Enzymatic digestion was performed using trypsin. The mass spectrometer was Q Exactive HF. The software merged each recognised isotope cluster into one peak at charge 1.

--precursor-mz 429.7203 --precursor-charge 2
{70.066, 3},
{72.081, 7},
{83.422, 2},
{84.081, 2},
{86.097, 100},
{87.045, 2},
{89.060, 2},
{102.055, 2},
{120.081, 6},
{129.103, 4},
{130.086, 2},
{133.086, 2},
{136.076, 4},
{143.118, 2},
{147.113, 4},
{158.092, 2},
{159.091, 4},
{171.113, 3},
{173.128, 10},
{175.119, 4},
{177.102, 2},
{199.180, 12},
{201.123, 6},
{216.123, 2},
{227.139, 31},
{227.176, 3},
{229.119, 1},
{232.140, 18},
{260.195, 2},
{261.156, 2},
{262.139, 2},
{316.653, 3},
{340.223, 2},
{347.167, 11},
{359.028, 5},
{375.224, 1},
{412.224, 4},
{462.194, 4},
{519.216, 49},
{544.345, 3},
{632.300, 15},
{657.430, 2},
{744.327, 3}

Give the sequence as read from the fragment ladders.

The precursor at m/z 429.7203 with charge 2+ has a neutral mass of 857.426 Da.

y fragments, read from the C-terminus, starting with one water and one proton (19.018):
y1 175.119: +156.101 = R
y2 232.140: +57.021 = G
y3 347.167: +115.027 = D
y4 462.194: +115.027 = D
y5 519.216: +57.022 = G
y6 632.300: +113.084 = L/I
How far from the last y ion to MH+? 226.13 = residues not identified by this step

Stepping through the b ions from the N-terminus, beginning from a proton (1.007):
b 227.139: +226.132 = residues not identified by this step
b 340.223: +113.084 = L/I

From these steps alone: [gap 226.132]LGDDGR. L stands for leucine or isoleucine, which have the same mass.

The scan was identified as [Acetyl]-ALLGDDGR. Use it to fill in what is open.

Gap 226.132 -> [Acetyl]-AL (226.132)
The peptide's calculated mass is 857.424 Da.

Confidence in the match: secure, 99%
Peaks accounted for:
- immonium L/I, 86.097
- internal LG-CO, 143.118
- y1-NH3, 158.092
- internal LG, 171.113
- y1, 175.119
- internal LL-CO, 199.180
- b2, 227.139
- internal LL, 227.176
- y2, 232.140
- y6(2+), 316.653
- b3, 340.223
- y3, 347.167
- y4, 462.194
- y5, 519.216
- y6, 632.300